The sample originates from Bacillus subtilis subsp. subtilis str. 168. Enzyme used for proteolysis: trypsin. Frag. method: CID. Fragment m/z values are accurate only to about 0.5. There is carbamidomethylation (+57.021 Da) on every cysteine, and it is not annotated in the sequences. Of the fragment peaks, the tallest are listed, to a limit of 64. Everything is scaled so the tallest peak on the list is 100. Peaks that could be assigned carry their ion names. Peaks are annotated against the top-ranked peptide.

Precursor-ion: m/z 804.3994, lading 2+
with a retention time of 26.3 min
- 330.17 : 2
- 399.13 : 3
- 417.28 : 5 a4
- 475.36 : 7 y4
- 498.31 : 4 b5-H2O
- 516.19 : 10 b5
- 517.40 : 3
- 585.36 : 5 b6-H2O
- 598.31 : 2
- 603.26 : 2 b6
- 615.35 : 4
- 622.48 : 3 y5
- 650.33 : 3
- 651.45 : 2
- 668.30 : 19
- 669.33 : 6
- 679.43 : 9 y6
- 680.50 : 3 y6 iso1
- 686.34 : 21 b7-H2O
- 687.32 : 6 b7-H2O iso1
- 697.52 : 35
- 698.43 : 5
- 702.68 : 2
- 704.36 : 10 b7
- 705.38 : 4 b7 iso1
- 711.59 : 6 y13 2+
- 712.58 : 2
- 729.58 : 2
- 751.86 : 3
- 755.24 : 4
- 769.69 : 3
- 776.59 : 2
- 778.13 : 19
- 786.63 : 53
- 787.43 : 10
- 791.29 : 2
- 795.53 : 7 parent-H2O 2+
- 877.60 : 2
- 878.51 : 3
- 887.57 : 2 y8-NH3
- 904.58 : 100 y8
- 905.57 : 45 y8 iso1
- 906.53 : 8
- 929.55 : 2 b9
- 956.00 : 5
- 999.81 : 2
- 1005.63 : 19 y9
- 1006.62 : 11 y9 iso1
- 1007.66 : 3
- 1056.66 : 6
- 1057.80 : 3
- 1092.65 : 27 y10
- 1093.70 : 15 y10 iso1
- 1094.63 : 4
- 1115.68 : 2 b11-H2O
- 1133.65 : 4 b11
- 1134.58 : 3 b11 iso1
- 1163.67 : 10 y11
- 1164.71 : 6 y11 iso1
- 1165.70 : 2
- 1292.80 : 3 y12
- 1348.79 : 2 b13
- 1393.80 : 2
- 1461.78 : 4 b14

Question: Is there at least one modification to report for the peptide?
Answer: The answer is no.

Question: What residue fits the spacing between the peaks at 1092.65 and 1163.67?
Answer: The separation is 71.02, consistent with alanine (A) at residue mass 71.04.

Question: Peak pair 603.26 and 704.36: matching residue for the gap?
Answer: Measured gap 101.10 versus residue mass 101.05: a match to threonine (T).

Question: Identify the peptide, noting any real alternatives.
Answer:
- VSEEASTPQGFNTLK - high, 99%

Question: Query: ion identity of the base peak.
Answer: It is y8 at m/z 904.58: the last 8 residues (PQGFNTLK), charge 1+.